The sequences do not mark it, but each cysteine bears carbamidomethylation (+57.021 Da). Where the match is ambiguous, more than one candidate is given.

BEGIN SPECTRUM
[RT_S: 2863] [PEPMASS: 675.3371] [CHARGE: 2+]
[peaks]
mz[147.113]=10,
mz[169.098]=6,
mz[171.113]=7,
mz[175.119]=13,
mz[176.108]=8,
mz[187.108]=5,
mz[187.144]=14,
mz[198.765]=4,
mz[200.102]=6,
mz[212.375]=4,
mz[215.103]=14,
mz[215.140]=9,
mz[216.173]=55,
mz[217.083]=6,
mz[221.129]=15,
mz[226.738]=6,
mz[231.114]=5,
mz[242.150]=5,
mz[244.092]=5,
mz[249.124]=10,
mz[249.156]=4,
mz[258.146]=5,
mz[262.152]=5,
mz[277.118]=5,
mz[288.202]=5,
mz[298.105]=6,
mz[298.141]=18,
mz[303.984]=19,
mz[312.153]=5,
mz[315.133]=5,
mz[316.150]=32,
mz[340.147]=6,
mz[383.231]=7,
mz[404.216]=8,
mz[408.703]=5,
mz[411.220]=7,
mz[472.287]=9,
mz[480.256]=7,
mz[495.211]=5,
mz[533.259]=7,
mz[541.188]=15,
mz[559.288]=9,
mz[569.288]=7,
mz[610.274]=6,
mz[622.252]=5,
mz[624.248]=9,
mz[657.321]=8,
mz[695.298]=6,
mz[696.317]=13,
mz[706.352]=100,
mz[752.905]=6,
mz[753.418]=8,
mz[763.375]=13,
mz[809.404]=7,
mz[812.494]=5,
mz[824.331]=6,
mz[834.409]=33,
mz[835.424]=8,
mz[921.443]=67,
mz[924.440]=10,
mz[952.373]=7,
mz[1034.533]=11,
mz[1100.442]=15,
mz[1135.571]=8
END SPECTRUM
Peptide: VDTLSQPEAFSR
Probability correct: 0.99
Modified residues: none | Molecular formula: C58H92N16O21 | Cleavages seen: 8 of 11 | Protein's organism: Bos taurus | Observed mass: 1348.660 Da | Stretches of unproven order: V1-D2, P7-E8, A9-F10
Peak labels: y1 at 175.119 | y2 at 262.152 | y4 at 480.256 | y6 at 706.352 | y7 at 834.409 | y8 at 921.443 | y9 at 1034.533 | y10 at 1135.571 | b2 at 215.103 | b3 at 316.150 | y7-H2O++ at 408.703 | y10-H2O++ at 559.288 | b3-H2O at 298.141 | b4-H2O at 411.220 | b9-NH3 at 924.440 | a2 at 187.108 | int TL-CO at 187.144 | int TL at 215.140 | int DT at 217.083

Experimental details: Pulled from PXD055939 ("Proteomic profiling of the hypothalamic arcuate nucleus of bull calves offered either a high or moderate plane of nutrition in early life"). The sample material stems from Bos taurus. Recorded for this sample: material: hypothalamic arcuate nucleus. Protease used: trypsin. Instrument used: Q Exactive HF. Fragmentation used: HCD.